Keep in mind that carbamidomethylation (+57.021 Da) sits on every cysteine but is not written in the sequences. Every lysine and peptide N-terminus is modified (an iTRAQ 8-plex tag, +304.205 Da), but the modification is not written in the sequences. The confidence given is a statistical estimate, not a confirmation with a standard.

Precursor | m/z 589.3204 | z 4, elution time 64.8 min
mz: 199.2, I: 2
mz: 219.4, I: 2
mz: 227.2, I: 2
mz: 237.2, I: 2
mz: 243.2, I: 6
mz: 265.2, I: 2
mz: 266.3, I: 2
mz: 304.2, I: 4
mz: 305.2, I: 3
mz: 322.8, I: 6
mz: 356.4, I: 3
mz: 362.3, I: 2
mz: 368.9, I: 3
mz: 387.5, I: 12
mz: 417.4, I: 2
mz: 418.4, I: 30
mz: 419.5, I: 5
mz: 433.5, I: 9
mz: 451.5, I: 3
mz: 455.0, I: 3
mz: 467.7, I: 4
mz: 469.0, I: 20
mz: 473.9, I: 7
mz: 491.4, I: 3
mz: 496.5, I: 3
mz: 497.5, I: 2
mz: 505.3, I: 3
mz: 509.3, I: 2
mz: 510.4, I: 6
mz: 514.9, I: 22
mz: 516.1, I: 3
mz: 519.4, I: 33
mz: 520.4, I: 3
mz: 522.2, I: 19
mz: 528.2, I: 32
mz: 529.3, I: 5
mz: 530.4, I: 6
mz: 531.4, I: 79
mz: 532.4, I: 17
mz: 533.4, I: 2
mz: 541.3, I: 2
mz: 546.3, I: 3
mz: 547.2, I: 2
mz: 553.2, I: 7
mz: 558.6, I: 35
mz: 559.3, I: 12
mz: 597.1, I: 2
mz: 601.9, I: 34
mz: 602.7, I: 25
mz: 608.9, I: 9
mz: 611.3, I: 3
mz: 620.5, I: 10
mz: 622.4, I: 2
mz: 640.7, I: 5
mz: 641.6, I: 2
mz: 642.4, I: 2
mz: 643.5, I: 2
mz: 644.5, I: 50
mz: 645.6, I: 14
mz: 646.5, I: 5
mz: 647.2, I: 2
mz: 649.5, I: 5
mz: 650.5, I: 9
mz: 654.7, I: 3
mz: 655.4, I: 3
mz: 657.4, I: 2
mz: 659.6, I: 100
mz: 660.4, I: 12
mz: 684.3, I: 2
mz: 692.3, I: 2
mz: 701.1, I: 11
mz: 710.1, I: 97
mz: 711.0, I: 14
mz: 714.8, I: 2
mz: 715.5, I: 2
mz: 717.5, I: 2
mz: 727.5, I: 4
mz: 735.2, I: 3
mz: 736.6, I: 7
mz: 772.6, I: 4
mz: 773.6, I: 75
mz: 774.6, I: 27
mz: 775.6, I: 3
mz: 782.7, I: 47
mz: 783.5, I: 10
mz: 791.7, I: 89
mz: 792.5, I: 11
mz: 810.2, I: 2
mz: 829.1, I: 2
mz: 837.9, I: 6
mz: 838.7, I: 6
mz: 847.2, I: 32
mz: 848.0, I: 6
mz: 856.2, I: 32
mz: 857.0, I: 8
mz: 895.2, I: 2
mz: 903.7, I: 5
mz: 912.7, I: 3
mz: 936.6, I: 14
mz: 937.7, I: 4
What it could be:
1. LLLEYTDSSYEEKR | 99%
Molecular formula: C91[13C]14H168N24[15N]2O34; Error: -4.3 ppm; Matched intensity: 66%; Bond coverage: 11 of 13; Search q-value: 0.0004; Measured neutral mass: 2353.252 Da; Order not shown by the fragments: E12-R14
Fragment annotation: 736.6 = y3, 433.5 = y4^2, 514.9 = y5^2, 558.6 = y6^2, 601.9 = y7^2, 659.6 = y8^2, 710.1 = y9^2, 791.7 = y10^2, 528.2 = y10^3, 856.2 = y11^2, 912.7 = y12^2, 608.9 = y12^3, 418.4 = b1, 531.4 = b2, 644.5 = b3, 773.6 = b4, 387.5 = b4^2, 936.6 = b5, 469.0 = b5^2, 620.5 = b8^2, 650.5 = y8-H2O^2, 701.1 = y9-H2O^2, 419.5 = b1 iso1, 532.4 = b2 iso1, 645.6 = b3 iso1, 774.6 = b4 iso1, 937.7 = b5 iso1

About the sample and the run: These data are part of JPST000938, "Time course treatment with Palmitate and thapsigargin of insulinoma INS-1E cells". The biological material was derived from Rattus rattus. Sample conditions: material: INS-1E insulinoma cells; strain: INS-1E. Proteolysis was carried out with trypsin. The fragmentation method was CID, and the measurements were made on LTQ Orbitrap Velos. The fragment scans are low resolution (about ±0.5 m/z).